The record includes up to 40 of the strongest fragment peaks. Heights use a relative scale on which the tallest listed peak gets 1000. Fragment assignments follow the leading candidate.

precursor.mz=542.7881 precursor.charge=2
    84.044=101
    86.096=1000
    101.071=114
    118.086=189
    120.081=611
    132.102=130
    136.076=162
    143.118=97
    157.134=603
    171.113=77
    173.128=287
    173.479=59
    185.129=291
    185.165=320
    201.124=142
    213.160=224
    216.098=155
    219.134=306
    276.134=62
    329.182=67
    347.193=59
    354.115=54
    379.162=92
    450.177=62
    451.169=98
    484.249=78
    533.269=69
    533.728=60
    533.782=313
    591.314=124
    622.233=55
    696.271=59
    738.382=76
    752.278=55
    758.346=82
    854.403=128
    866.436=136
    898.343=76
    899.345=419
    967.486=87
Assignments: [(118.086, "y1 +V"), (219.134, "y2 +T"), (347.193, "y3 +Q"), (213.160, "b2 +LV"), (591.314, "b5 +SQY"), (738.382, "b6 +F"), (866.436, "b7 +Q"), (967.486, "b8 +T"), (201.124, "y2-H2O"), (329.182, "y3-H2O"), (854.403, "y7-H2O"), (185.165, "a2"), (533.782, "precursor-H2O(2+)"), (216.098, "internal-SQ"), (276.134, "internal-FQ"), (379.162, "internal-SQY"), (84.044, "imm Q-NH3"), (86.096, "imm L/I"), (101.071, "imm Q"), (120.081, "imm F"), (136.076, "imm Y")]
Possible peptides:
1) LVSQYFQTV | 99%
Precursor mass error: +1.5 ppm; Explained intensity: 62%; Backbone bonds with an ion: 5 of 8; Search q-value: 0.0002; From protein: Apolipoprotein A-II (APOA2, P02652); Location: 33-41; Observed mass: 1083.562 Da; Residues whose order the peaks leave open: L1-V2, S3-Y5

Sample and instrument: Sample organism: Homo sapiens. Conditions of this sample: run type: fraction series; strain: SK-N-MC expressing HLA-A*02:01; material: cells; health: Ewing sarcoma; treatment: interferon gamma; dose: 100 IU/mL; time: 24 h; extract: HLA class I peptides (bb7.2 immunoprecipitation); fraction: 2. Digestion: none; peptides measured without protease treatment. Recorded with HCD fragmentation (instrument: Orbitrap Fusion).